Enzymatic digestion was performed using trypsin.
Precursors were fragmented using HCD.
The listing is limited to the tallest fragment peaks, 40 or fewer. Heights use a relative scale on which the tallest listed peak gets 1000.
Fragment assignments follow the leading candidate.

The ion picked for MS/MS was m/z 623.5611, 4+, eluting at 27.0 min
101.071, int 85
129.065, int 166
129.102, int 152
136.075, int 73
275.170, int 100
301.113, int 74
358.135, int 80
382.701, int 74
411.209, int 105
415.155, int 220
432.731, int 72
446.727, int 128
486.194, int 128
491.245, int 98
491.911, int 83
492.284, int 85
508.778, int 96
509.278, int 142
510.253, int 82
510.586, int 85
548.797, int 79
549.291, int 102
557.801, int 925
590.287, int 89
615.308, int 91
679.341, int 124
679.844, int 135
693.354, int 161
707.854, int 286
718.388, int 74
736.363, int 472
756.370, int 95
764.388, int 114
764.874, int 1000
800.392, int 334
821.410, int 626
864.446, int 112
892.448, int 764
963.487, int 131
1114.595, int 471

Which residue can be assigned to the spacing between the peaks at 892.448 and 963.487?
The spacing of 71.039 matches alanine (A), whose residue mass is 71.037.

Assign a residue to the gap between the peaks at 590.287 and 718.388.
Delta = 128.101; match: lysine (K) (residue mass 128.095).

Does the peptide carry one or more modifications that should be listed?
None.

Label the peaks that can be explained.
101.071: immonium Q, 129.065: int. GA, 129.102: y1-H2O, 136.075: immonium Y, 275.170: y2, 301.113: int. GGAD, 382.701: b8^2, 411.209: b9^2, 446.727: b10^2, 491.245: y14^3, 492.284: b4, 509.278: y8^2, 510.253: y15^3, 510.586: y15^3 isotope, 548.797: y9-H2O^2, 549.291: y9-NH3^2, 557.801: y9^2, 590.287: y4, 615.308: y10^2, 679.341: y12^2, 679.844: y12^2 isotope, 693.354: b7, 707.854: y13^2, 718.388: y5, 736.363: y14^2, 764.388: b8, 764.874: y15^2, 800.392: y16^2, 821.410: b9, 892.448: b10, 963.487: b11, 1114.595: y9

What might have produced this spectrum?
KSYLSGGAGAAGGGGADPGNKKWEQK
Estimated probability: 99%